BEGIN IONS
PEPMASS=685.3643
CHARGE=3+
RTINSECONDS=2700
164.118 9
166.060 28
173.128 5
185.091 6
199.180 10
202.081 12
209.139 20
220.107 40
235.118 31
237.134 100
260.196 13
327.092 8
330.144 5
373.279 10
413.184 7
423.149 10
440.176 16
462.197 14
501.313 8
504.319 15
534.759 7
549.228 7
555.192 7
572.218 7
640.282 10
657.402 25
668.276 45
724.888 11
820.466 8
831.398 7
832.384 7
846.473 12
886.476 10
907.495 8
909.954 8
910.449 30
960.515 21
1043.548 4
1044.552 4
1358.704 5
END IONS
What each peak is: [(199.180, "a2"), (501.313, "y4"), (657.402, "y6"), (820.466, "y7"), (886.476, "b7"), (907.495, "y8")]
Peptide candidates: {"LLYRNPEFNSYGVLNVR": 0.90}
Mods: none; Chemical formula: C94H144N26O26; Precursor mass error: -1.7 ppm; Matched intensity: 11%; Bond coverage: 5 of 16; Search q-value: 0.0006; Protein match: Putative aliphatic sulfonates-binding protein (MSMEI_0535, I7G200); Position in protein: 200-216; Taxon: Mycolicibacterium smegmatis; Precursor neutral mass: 2053.071 Da; Order not shown by the fragments: L1-E7, F8-N9, G12-V13, L14-R17

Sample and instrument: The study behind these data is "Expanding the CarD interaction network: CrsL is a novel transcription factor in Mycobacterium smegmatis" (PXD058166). Organism: Mycolicibacterium smegmatis. Conditions of this sample: material: cells; genotype: wild type (untagged); time: stationary phase (24 h); medium: Middlebrook 7H9 with 0.2% glycerol and 0.05% Tween 80; extract: anti-FLAG immunoprecipitation eluate. Cleaved with trypsin. Instrument and fragmentation method: Orbitrap Fusion Lumos, HCD.